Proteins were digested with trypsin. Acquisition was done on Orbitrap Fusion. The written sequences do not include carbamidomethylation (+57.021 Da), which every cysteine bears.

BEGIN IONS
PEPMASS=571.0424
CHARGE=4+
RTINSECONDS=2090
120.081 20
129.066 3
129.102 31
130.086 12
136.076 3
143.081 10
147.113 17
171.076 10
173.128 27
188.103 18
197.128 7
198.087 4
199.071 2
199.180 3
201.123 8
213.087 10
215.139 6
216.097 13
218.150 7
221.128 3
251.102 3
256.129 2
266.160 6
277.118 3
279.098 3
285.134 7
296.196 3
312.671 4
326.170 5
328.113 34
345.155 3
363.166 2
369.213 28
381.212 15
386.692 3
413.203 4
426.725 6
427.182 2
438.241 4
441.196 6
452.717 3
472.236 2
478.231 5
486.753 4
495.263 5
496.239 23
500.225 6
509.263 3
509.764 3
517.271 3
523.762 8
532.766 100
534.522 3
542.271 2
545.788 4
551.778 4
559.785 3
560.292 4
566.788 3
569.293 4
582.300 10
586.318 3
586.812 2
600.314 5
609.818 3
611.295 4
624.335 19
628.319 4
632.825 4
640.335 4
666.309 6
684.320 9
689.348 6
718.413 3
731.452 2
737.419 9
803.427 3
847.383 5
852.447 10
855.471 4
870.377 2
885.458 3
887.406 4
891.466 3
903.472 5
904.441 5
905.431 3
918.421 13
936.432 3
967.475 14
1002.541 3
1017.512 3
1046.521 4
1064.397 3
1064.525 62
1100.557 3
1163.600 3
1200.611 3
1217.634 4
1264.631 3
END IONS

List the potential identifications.
NTFHKFEITVPDDLKDYAK
Match probability: 99%

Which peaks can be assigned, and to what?
532.766 [y9 2+], 1064.525 [y9], 328.113 [internal PDD], 129.102 [y1-H2O], 369.213 [y6 2+], 496.239 [y4], 120.081 [F immonium], 624.335 [y5], 188.103 [a2], 147.113 [y1], 381.212 [y3], 967.475 [y8], 216.097 [b2], 130.086 [y1-NH3], 213.087 [internal PD], 582.300 [y10 2+], 852.447 [y7], 684.320 [internal PDDLKD], 737.419 [y6], 523.762 [y9-H2O 2+], 201.123 [y2-NH3], 285.134 [internal FH], 218.150 [y2], 197.128 [internal VP], 441.196 [internal PDDL], 215.139 [internal IT], 426.725 [y7 2+], 266.160 [internal HK], 500.225 [b4], 600.314 [b10-H2O 2+], 478.231 [y4-H2O], 904.441 [b7], 887.406 [b7-NH3], 1217.634 [b10], 628.319 [b5], 413.203 [internal TVPD], 611.295 [b5-NH3], 560.292 [b9 2+ isotope], 569.293 [internal PDDLK], 632.825 [y11 2+], 1046.521 [y9-H2O], 640.335 [y16 3+], 312.671 [y5 2+], 198.087 [b2-H2O], 277.118 [internal FE], 566.788 [parent-NH3 4+], 1264.631 [y11], 136.076 [Y immonium], 251.102 [internal DY-CO], 279.098 [internal DY], 452.717 [b7 2+], 1200.611 [b10-NH3], 559.785 [b9 2+], 517.271 [y17 4+], 509.764 [b8 2+ isotope], 1100.557 [b9-H2O], 1017.512 [b8], 891.466 [y15 2+], 345.155 [b3-H2O], 509.263 [b8 2+], 1163.600 [y10], 472.236 [internal DDLK], 427.182 [internal VPDD], 199.071 [b2-NH3], 542.271 [internal HKFE], 363.166 [b3]